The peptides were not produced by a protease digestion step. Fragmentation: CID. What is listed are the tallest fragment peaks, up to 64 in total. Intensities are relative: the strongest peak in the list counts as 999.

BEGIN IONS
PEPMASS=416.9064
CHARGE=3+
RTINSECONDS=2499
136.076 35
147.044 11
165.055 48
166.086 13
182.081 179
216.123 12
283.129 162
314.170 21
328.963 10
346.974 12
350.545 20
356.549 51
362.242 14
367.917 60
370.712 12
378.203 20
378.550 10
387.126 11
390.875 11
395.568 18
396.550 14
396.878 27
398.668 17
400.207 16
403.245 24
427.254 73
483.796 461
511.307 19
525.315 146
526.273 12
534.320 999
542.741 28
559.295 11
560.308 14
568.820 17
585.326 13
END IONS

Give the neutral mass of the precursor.
1247.697 Da; that is (m/z − 1.00728) times 3.

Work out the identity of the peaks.
b_10++ = 534.320 | b_9++ = 483.796 | y_1 = 182.081 | y_2 = 283.129 | b_10-H2O++ = 525.315 | b_8++ = 427.254 | immonium Y = 136.076 | b_6++ = 314.170 | y_3-H2O = 378.203 | b_7++ = 370.712

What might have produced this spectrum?
RRAGADIIITY (0.99)

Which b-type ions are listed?
b6, b7, b8, b9 and b10.

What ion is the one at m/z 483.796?
The m/z 483.796 peak is b_9++, meaning the first 9 residues (RRAGADIII), charge 2+.